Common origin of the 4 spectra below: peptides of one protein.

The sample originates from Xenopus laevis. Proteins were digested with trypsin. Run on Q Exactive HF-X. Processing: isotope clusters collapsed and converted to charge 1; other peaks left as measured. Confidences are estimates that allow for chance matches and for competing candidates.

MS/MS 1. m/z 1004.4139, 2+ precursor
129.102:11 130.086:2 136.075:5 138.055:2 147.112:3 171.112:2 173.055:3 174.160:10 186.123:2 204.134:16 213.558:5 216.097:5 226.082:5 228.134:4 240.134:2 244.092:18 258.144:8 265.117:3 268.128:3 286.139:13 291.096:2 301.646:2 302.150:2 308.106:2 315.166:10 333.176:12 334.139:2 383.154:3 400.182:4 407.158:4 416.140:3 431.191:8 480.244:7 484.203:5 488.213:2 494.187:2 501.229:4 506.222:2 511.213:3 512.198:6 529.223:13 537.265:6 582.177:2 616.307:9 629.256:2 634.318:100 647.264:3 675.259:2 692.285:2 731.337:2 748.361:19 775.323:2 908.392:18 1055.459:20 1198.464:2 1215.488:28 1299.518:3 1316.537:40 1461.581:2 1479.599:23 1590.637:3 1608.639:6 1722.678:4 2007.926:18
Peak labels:
129.102 → y1-H2O
130.086 → y1-NH3
136.075 → Y immonium
147.112 → y1
171.112 → internal GI
173.055 → b2
186.123 → y2-H2O
204.134 → y2
216.097 → internal NE-CO
226.082 → internal NE-H2O
228.134 → internal IN
244.092 → internal NE
258.144 → a3
265.117 → internal YT
268.128 → b3-H2O
286.139 → b3
302.150 → internal PGF
308.106 → internal C(+57.02)F
315.166 → y3-H2O
333.176 → y3
334.139 → internal GFE
383.154 → b4-NH3
400.182 → b4
407.158 → internal NEY
431.191 → internal PGFE
480.244 → y4
488.213 → internal PGFEG
501.229 → a5
511.213 → b5-H2O
512.198 → b5-NH3
529.223 → b5
537.265 → y5
582.177 → internal C(+57.02)FC(+57.02)N
616.307 → y6-H2O
634.318 → y6
675.259 → b6-NH3
692.285 → b6
731.337 → y7-NH3
748.361 → y7
775.323 → b7-H2O
908.392 → y8
1055.459 → y9
1198.464 → y10-NH3
1215.488 → y10
1299.518 → y11-NH3
1316.537 → y11
1461.581 → y12-H2O
1479.599 → y12
1590.637 → y13-H2O
1608.639 → y13
1722.678 → y14
Best match: DGINEYTC(+57.02)FC(+57.02)NPGFEGK
ID confidence: 99%

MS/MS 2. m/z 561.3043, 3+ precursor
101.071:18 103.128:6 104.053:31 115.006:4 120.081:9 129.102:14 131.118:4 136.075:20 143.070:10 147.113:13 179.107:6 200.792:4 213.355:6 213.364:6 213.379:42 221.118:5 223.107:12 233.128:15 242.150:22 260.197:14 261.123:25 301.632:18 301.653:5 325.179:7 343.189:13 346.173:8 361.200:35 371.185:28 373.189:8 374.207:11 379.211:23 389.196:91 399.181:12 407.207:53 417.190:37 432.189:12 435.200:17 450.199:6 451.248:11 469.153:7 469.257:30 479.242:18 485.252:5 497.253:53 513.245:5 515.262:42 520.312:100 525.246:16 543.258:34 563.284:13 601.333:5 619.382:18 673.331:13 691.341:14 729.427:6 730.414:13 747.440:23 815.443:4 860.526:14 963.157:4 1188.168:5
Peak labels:
101.071 → a1
104.053 → M immonium
129.102 → y1-H2O
136.075 → Y immonium
147.113 → y1
260.197 → y2
373.189 → internal LQM
374.207 → internal PYI
432.189 → b4-H2O
450.199 → b4
520.312 → y4
563.284 → b5
619.382 → y5
673.331 → b6-H2O
691.341 → b6
730.414 → y6-NH3
747.440 → y6
860.526 → y7
Best match: QASYLQMLQVPYIK
ID confidence: 99%

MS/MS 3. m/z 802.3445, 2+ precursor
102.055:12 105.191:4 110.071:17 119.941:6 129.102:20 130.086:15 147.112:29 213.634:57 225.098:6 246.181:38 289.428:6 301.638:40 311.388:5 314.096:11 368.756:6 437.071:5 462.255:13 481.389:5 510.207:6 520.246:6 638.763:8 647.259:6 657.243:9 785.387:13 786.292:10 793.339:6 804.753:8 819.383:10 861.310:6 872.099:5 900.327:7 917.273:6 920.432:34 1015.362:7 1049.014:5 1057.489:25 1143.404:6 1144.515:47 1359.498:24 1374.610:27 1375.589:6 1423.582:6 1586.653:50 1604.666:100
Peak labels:
102.055 → E immonium
110.071 → H immonium
129.102 → y1-H2O
130.086 → y1-NH3
147.112 → y1
246.181 → y2
314.096 → b3-NH3
462.255 → y4
520.246 → y9-H2O^2
793.339 → precursor-H2O^2
819.383 → y7
900.327 → b8
920.432 → y8
1057.489 → y9
1144.515 → y10
1374.610 → y12
Best match: NDTESHTDNQSEVK
ID confidence: 99%

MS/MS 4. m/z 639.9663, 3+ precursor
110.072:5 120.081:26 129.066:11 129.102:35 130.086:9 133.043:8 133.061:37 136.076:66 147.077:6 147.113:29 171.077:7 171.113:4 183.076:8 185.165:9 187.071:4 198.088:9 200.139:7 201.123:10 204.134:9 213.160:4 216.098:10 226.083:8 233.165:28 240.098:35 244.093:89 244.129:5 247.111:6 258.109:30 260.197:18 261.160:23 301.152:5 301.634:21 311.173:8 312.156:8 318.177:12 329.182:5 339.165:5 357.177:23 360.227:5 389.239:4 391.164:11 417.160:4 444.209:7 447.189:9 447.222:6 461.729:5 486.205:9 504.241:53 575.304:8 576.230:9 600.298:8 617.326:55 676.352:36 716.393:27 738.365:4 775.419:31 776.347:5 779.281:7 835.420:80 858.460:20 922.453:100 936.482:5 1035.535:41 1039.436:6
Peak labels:
120.081 → F immonium
129.102 → y1-H2O
130.086 → y1-NH3
133.043 → C(cam) immonium
136.076 → Y immonium
147.113 → y1
204.134 → y2
233.165 → a2
261.160 → b2
301.152 → y3-NH3
318.177 → y3
360.227 → b3
447.222 → y4
504.241 → y5
600.298 → y6-NH3
617.326 → y6
716.393 → y7
936.482 → y9
1039.436 → b9
Best match: FIVC(+57.02)SC(+57.02)TNGYVLGENGK
ID confidence: 99%

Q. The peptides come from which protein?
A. coagulation factor Xa (f10.L, Q6PAG2).

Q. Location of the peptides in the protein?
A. DGINEYTCFCNPGFEGK (102-118), FIVCSCTNGYVLGENGK (145-161), NDTESHTDNQSEVK (188-201), QASYLQMLQVPYIK (364-377).

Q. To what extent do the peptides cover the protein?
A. 13% of the sequence (62 out of 462 residues).